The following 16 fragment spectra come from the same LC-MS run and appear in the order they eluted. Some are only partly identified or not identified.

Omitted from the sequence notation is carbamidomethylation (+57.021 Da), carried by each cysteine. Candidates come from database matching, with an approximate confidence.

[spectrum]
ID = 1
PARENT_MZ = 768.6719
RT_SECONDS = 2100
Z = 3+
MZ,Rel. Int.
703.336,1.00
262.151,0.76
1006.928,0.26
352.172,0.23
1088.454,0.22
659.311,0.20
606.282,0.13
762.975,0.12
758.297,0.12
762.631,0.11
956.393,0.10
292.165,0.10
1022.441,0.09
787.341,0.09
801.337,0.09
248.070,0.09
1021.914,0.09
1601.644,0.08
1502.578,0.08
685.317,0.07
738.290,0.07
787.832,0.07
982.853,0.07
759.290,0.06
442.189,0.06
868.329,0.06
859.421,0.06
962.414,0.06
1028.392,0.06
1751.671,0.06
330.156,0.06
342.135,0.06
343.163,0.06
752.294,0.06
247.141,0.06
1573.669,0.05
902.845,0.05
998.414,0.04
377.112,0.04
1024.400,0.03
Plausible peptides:
#1 KYTYNYEAESSSGVPGTADSR and a sodium ion in place of a proton (+21.982 Da), position not fixed by the fragments: tentative, 40%
Peak annotations: 262.15 -> y2; 292.17 -> b2; 343.16 -> y7-H2O^2+; 352.17 -> y7^2+; 442.19 -> internal PGTAD; 606.28 -> y6; 685.32 -> y7-H2O; 703.34 -> y7; 801.34 -> b14^2+; 859.42 -> y9; 956.39 -> y18^2+; 962.41 -> b7; 998.41 -> y19-NH3^2+; 1006.93 -> y19^2+; 1021.91 -> b19^2+; 1088.45 -> y20^2+; 1502.58 -> b13; 1573.67 -> a14; 1601.64 -> b14

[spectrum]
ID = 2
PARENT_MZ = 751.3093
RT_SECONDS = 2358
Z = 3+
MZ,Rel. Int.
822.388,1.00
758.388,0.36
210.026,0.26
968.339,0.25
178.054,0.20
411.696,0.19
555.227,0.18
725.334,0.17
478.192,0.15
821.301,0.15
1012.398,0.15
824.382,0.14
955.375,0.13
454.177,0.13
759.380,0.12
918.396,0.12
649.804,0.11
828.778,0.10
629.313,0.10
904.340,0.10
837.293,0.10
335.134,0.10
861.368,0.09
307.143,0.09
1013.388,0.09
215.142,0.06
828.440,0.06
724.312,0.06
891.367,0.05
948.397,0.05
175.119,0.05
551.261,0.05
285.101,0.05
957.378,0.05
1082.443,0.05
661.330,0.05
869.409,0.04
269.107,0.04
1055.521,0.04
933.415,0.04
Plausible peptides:
#1 MHSM[Dioxidation]NGFMYGNQPGLTM[Oxidation]CK: doubtful, 30%
#2 MHSMNGFM[Dioxidation]YGNQPGLTM[Oxidation]CK: doubtful, 10%
Peak annotations (top candidate): 269.11 -> b2; 307.14 -> y2; 335.13 -> internal YGN; 411.70 -> y7^2+; 454.18 -> y3; 555.23 -> y4; 661.33 -> y6-CH4SO; 725.33 -> y6; 758.39 -> y7-CH4SO; 822.39 -> y7; 837.29 -> b7; 891.37 -> b16-NH3^2+; 933.42 -> y8-NH3; 968.34 -> b8

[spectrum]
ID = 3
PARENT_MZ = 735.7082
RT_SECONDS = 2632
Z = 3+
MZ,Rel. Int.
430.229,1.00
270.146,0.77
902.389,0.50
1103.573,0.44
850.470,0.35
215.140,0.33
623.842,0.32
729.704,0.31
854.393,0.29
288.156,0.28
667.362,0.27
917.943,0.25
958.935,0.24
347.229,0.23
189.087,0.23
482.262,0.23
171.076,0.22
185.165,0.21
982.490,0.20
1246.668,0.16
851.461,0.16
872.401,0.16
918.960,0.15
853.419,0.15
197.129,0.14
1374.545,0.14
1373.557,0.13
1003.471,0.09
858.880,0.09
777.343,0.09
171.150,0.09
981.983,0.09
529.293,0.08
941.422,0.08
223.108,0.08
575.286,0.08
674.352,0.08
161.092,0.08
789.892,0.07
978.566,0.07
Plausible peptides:
#1 ELKEQ[Deamidated]QDSPGNKDFLQSLK: tentative, 45%
#2 ELKEQQ[Deamidated]DSPGNKDFLQSLK: tentative, 45%
Protein: Alpha-2-antiplasmin (SERPINF2, P08697)
Protein positions: 443-461
Peak annotations (top candidate): 215.14 -> a2; 347.23 -> y3; 482.26 -> b4-H2O; 623.84 -> y11^2+; 667.36 -> y12^2+; 729.70 -> parent-H2O^3+; 850.47 -> y7; 853.42 -> y15^2+; 854.39 -> b7-H2O; 872.40 -> b7; 917.94 -> y16^2+; 941.42 -> b8-H2O; 978.57 -> y8; 981.98 -> y17^2+; 1246.67 -> y11

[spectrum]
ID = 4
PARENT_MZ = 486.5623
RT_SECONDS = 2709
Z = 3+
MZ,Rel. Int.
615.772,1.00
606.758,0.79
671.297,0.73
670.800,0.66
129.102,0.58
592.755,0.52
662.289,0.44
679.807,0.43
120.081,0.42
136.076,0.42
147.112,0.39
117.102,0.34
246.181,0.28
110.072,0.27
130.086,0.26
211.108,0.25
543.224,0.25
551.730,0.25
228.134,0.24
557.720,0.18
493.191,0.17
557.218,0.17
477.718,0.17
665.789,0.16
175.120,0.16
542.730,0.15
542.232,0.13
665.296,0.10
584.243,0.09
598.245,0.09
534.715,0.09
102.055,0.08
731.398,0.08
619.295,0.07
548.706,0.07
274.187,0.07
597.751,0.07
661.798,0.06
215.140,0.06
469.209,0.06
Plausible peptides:
#1 VQFELHYQEVK and a calcium ion in place of two protons (+37.947 Da), position not fixed by the fragments: fairly confident, 90%
Protein: Inter-alpha-trypsin inhibitor heavy chain H2 (ITIH2, P19823)
Protein positions: 177-187
Peak annotations: 102.06 -> E immonium; 110.07 -> H immonium; 120.08 -> F immonium; 129.10 -> y1-H2O; 130.09 -> y1-NH3; 136.08 -> Y immonium; 147.11 -> y1; 211.11 -> b2-NH3; 228.13 -> b2; 246.18 -> y2; 469.21 -> y7-NH3^2+; 477.72 -> y7^2+; 542.23 -> y8^2+; 542.73 -> y8^2+ M+1; 597.75 -> b9-H2O^2+; 598.25 -> b9-NH3^2+; 606.76 -> b9^2+; 615.77 -> y9^2+; 670.80 -> y10-H2O^2+; 671.30 -> y10-NH3^2+; 679.81 -> y10^2+

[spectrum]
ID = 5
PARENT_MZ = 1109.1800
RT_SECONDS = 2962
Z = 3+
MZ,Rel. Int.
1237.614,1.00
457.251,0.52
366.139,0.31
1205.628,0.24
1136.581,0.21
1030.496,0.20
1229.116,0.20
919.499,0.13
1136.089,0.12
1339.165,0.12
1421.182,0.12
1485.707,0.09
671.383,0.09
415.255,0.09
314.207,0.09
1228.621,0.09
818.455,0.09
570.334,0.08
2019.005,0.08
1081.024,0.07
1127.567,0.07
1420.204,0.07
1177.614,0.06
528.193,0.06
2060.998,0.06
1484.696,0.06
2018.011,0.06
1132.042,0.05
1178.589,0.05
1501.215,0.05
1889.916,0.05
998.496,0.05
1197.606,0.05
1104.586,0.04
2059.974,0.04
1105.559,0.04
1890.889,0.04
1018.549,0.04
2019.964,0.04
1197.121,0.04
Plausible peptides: no reliable match

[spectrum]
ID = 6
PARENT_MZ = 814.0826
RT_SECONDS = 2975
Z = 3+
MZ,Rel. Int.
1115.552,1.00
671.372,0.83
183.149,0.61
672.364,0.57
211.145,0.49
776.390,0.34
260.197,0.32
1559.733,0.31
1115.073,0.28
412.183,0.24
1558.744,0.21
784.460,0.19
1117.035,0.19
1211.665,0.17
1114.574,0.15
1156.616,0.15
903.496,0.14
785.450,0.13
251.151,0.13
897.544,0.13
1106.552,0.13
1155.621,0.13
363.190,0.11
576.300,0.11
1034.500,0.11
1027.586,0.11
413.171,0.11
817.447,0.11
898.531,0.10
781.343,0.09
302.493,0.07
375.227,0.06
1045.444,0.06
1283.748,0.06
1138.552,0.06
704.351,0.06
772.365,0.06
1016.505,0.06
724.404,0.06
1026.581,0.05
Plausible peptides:
#1 LPPTTTCQQ[Deamidated]Q[Deamidated]KEELLPAQDIK: doubtful, 30%
#2 LPPTTTCQ[Deamidated]QQ[Deamidated]KEELLPAQDIK: doubtful, 30%
#3 LPPTTTCQ[Deamidated]Q[Deamidated]QKEELLPAQDIK: doubtful, 25%
Protein: Complement factor B (CFB, P00751)
Protein positions: 609-629
Peak annotations (top candidate): 183.15 -> a2; 211.15 -> b2; 260.20 -> y2; 375.23 -> y3; 412.18 -> internal PAQD; 671.37 -> y6; 772.37 -> b13^2+; 776.39 -> y20^3+; 784.46 -> y7; 897.54 -> y8; 1016.51 -> y17^2+; 1026.58 -> y9; 1106.55 -> y19-H2O^2+; 1115.55 -> y19^2+; 1138.55 -> b20-H2O^2+; 1155.62 -> y10; 1156.62 -> y10 M+1

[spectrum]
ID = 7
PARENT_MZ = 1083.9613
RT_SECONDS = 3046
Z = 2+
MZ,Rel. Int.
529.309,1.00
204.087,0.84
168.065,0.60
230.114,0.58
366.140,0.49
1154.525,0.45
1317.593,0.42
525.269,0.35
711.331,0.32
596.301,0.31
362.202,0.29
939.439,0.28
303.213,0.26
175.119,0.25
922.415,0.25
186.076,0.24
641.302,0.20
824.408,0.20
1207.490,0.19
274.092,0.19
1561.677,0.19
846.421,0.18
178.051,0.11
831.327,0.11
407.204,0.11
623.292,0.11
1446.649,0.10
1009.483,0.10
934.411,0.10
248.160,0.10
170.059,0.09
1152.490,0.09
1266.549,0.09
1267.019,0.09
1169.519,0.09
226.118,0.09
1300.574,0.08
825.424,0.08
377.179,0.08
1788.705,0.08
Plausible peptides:
#1 TQFNNN[Deamidated]EYSQDLDAYNTK via the M+1 peak: leaning, 75%
#2 TQFNN[Deamidated]N[Deamidated]EYSQDLDAYNTK: doubtful, 10%
#3 TQFN[Deamidated]NN[Deamidated]EYSQDLDAYNTK: doubtful, 5%
Protein: Apolipoprotein B-100 (APOB, P04114)
Protein positions: 1985-2002
Peak annotations (top candidate): 230.11 -> b2; 248.16 -> y2; 362.20 -> y3; 377.18 -> b3; 525.27 -> y4; 596.30 -> y5; 711.33 -> y6; 824.41 -> y7; 831.33 -> b7-H2O; 922.42 -> y8-NH3; 939.44 -> y8; 1154.53 -> y10; 1300.57 -> y11-NH3; 1317.59 -> y11; 1446.65 -> y12; 1561.68 -> y13

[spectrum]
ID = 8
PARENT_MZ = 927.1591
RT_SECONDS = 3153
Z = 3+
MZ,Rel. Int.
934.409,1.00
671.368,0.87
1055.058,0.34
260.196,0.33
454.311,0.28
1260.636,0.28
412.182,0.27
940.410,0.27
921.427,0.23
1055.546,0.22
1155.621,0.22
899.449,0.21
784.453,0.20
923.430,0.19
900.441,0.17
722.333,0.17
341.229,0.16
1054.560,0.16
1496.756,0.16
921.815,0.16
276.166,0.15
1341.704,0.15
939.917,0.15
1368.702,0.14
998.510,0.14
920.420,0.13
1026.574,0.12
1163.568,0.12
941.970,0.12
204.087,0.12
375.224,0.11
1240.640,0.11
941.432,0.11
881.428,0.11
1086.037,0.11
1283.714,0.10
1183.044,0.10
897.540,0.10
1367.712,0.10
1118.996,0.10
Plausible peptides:
#1 ALRLPPTTTCQ[Deamidated]QQKEELLPAQDIK: tentative, 60%
#2 ALRLPPTTTCQQQ[Deamidated]KEELLPAQDIK: doubtful, 25%
#3 ALRLPPTTTCQQ[Deamidated]QKEELLPAQDIK: doubtful, 10%
Protein: Complement factor B (CFB, P00751)
Protein positions: 606-629
Peak annotations (top candidate): 260.20 -> y2; 341.23 -> b3; 375.22 -> y3; 412.18 -> internal PAQD; 454.31 -> b4; 671.37 -> y6; 784.45 -> y7; 897.54 -> y8; 941.97 -> b16^2+; 998.51 -> b17^2+; 1026.57 -> y9; 1055.06 -> b18^2+; 1155.62 -> y10; 1163.57 -> y20^2+; 1240.64 -> b11; 1260.64 -> b22^2+; 1283.71 -> y11; 1368.70 -> b12; 1496.76 -> b13

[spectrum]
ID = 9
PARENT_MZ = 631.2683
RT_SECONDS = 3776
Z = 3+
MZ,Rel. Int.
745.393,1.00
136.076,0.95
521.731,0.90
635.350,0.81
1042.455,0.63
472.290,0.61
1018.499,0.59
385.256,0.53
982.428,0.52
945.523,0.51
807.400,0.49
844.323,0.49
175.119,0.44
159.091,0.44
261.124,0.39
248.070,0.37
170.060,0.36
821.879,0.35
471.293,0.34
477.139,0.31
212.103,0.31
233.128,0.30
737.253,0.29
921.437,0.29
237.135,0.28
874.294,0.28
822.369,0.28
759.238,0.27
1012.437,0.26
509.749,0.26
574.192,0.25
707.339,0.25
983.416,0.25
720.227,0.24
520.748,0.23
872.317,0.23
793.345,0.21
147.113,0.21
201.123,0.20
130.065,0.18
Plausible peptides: no peptide assigned

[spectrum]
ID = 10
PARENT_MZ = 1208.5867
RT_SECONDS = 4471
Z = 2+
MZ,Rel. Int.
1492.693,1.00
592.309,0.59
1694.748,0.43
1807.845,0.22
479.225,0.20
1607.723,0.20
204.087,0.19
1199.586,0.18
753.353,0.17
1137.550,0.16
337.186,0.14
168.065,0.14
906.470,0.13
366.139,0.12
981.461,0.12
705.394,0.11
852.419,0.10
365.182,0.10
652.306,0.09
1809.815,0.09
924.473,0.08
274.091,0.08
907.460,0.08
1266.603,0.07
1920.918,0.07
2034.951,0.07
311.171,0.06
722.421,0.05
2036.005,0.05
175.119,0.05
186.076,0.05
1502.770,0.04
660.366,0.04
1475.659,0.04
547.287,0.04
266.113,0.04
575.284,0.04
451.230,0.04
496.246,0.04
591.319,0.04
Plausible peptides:
#1 QGPVNLLSDPEQ[Deamidated]GVEVTGQYER: confident, 99%
Protein: Inter-alpha-trypsin inhibitor heavy chain H4 (ITIH4, Q14624)
Protein positions: 754-775
Peak annotations: 175.12 -> y1; 266.11 -> b3-NH3; 311.17 -> internal PVN; 365.18 -> b4-NH3; 479.23 -> b5-NH3; 496.25 -> b5; 591.32 -> b6-H2O; 592.31 -> b6-NH3; 652.31 -> y5; 705.39 -> b7-NH3; 722.42 -> b7; 753.35 -> y6; 852.42 -> y7; 906.47 -> b9-H2O; 907.46 -> b9-NH3; 924.47 -> b9; 981.46 -> y8; 1137.55 -> y10; 1199.59 -> parent-H2O^2+; 1266.60 -> y11; 1475.66 -> y13-NH3; 1492.69 -> y13; 1607.72 -> y14; 1694.75 -> y15; 1807.85 -> y16; 1920.92 -> y17; 2034.95 -> y18

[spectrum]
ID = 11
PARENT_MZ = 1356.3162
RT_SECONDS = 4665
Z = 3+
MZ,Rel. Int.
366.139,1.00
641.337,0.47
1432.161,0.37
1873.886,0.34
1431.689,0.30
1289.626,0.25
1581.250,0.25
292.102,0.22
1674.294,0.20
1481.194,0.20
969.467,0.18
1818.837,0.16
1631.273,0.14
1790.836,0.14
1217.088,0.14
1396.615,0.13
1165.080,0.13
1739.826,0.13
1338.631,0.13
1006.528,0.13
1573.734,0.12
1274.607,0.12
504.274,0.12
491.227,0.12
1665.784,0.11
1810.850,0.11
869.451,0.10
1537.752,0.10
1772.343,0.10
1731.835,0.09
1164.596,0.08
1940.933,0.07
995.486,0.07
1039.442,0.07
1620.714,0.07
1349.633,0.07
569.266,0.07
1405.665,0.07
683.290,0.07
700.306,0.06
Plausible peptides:
#1 VSNGAGTMSVSLVADENPFAQGALKSEDCFILDHGKDGK via the M+2 peak: fairly confident, 90%
Protein: Gelsolin (GSN, P06396)
Protein positions: 303-341
Peak annotations: 504.27 -> y5; 569.27 -> b7-H2O; 641.34 -> y6; 700.31 -> b8-H2O; 869.45 -> y8; 995.49 -> y18^2+; 1217.09 -> y22^2+; 1289.63 -> y11; 1338.63 -> y24^2+; 1349.63 -> parent-H2O^3+; 1431.69 -> y26^2+; 1481.19 -> y27^2+; 1537.75 -> y28^2+; 1581.25 -> y29^2+; 1620.71 -> y14; 1665.78 -> y31-NH3^2+; 1674.29 -> y31^2+; 1739.83 -> y32^2+; 1772.34 -> b34-H2O^2+; 1818.84 -> y34^2+; 1873.89 -> b36^2+

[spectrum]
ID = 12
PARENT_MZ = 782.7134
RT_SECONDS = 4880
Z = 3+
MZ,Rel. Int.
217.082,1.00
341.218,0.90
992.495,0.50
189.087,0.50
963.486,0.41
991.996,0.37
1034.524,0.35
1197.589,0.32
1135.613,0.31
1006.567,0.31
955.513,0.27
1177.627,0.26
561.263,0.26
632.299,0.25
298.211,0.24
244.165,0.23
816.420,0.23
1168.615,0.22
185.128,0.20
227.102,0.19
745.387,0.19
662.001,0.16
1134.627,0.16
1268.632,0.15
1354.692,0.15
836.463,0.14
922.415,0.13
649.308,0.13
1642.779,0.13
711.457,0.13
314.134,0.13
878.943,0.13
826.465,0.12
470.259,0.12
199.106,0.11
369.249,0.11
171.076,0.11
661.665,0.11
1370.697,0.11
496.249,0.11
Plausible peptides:
#1 SEFPESW[Oxidation]LWNVEDLKEPPK: tentative, 40%
#2 SEFPESWLW[Oxidation]NVEDLKEPPK: doubtful, 30%
Peak annotations (top candidate): 189.09 -> a2; 199.11 -> internal PE-CO; 217.08 -> b2; 227.10 -> internal PE; 244.17 -> y2; 314.13 -> internal PES; 341.22 -> y3; 470.26 -> y4; 661.67 -> y16^3+; 662.00 -> y16^3+ M+1; 826.47 -> y7; 878.94 -> y14^2+; 955.51 -> y8; 992.00 -> y16^2+; 992.50 -> y16^2+ M+1; 1168.62 -> y10; 1354.69 -> y11

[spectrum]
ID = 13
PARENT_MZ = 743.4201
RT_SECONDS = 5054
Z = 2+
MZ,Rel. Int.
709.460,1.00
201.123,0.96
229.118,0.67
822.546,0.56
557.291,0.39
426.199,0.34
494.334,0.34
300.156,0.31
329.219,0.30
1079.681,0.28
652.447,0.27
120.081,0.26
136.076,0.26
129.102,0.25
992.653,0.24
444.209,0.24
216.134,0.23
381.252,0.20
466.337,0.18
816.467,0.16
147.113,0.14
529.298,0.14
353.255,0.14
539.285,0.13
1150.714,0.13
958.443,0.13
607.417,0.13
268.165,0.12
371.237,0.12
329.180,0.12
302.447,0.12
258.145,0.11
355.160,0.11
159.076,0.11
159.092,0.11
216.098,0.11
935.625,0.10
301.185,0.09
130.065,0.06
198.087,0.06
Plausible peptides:
#1 DIASGLIGP[Oxidation]LIICK: doubtful, 35%
Peak annotations: 129.10 -> y1-H2O; 147.11 -> y1; 198.09 -> internal ASG-H2O; 201.12 -> a2; 216.10 -> internal ASG; 229.12 -> b2; 258.15 -> internal SGL; 300.16 -> b3; 329.18 -> internal IASG; 426.20 -> b5-H2O; 444.21 -> b5; 529.30 -> a6; 539.29 -> b6-H2O; 557.29 -> b6; 816.47 -> y7

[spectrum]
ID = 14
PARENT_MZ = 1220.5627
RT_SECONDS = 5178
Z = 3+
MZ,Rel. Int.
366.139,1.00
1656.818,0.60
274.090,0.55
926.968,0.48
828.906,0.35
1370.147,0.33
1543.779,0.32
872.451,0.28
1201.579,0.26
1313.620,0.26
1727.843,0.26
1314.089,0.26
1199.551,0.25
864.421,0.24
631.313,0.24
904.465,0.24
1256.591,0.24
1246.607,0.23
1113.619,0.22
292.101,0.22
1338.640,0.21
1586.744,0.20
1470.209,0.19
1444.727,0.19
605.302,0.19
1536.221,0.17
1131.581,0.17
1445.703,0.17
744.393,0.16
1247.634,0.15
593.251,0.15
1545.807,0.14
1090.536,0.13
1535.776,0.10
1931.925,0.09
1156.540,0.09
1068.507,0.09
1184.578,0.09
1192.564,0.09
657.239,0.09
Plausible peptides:
#1 GDQDATMSILDISM[Oxidation]MTGFAPDTDDLKQLANGVDR via the M+2 peak: tentative, 50%
#2 GDQDATMSILDISMM[Oxidation]TGFAPDTDDLKQLANGVDR via the M+2 peak: tentative, 40%
Protein: Complement C3 (C3, P01024)
Protein positions: 1394-1427
Peak annotations (top candidate): 631.31 -> y6; 744.39 -> y7; 828.91 -> y15^2+; 864.42 -> y16^2+; 872.45 -> y8; 1113.62 -> y10; 1199.55 -> y22^2+; 1313.62 -> y24^2+; 1370.15 -> y25^2+; 1444.73 -> y13; 1470.21 -> y27^2+; 1656.82 -> y15; 1727.84 -> y16; 1931.93 -> y18

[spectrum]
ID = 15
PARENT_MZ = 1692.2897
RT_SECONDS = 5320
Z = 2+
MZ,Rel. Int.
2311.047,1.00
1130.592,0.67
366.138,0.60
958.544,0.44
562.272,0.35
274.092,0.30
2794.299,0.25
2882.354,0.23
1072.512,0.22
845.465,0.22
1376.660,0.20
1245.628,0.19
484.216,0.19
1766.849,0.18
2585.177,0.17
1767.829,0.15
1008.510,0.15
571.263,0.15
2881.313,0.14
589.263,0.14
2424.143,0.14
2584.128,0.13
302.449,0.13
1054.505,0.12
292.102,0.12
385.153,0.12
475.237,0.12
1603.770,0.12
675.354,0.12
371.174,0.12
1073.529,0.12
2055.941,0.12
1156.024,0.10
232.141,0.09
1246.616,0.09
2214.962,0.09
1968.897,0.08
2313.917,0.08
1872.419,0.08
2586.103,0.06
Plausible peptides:
#1 M[Oxidation]GPTVSPICLPGTSSDYNLMDGDLGLISGWGR via the M+1 peak: fairly confident, 95%
Protein: Complement C1s subcomponent (C1S, P09871)
Protein positions: 541-572
Peak annotations: 232.14 -> y2; 371.17 -> internal PIC; 385.15 -> b4-H2O; 475.24 -> y4; 484.22 -> b5-H2O; 562.27 -> y5; 589.26 -> b6; 675.35 -> y6; 845.47 -> y8; 958.54 -> y9; 1008.51 -> b10-CH4SO; 1054.51 -> b10-H2O; 1072.51 -> b10; 1130.59 -> y11; 1156.02 -> y22^2+; 1245.63 -> y12; 1376.66 -> y13; 1603.77 -> y15; 1766.85 -> y16; 1968.90 -> y18; 2055.94 -> y19; 2311.05 -> y22; 2424.14 -> y23; 2794.30 -> y26; 2881.31 -> y27

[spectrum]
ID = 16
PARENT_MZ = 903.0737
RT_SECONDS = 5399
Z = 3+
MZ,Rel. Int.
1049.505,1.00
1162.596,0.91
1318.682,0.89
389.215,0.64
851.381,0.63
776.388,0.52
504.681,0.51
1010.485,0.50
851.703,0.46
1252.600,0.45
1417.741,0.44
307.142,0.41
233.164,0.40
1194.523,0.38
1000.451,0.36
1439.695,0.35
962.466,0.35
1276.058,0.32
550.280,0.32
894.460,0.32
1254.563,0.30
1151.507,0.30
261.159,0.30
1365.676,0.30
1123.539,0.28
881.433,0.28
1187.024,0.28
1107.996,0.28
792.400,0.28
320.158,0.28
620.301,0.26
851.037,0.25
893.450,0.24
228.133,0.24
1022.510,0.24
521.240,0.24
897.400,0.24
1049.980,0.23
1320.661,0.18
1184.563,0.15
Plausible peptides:
#1 GVYSSDVFDIFPGTYQTLEMFPR plus a calcium ion in place of two protons (+37.947 Da), site not determined: tentative, 40%
Peak annotations: 320.16 -> b3; 521.24 -> internal LEMF; 550.28 -> y4; 792.40 -> y6; 851.04 -> y21^3+; 893.45 -> y7; 897.40 -> parent-NH3^3+; 1000.45 -> y16^2+; 1049.98 -> y17^2+; 1184.56 -> y9; 1194.52 -> y20^2+; 1276.06 -> y21^2+; 1439.70 -> y12

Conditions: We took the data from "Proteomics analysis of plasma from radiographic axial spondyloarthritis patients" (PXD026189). Species sampled: Homo sapiens. Plasma proteomics of biologic-naive axial spondyloarthritis patients before and during treatment with the TNF inhibitor adalimumab, sampled at baseline, day 3-5, week 2 and week 14. Patients were classified as responders or non-responders by ASAS20 at week 14 to find markers of treatment effect and response. Recorded for this sample: material: depleted plasma; treatment: adalimumab; clinical group: axial spondyloarthritis, non-responder. Protein digestion was performed with trypsin. Instrument: Q Exactive HF.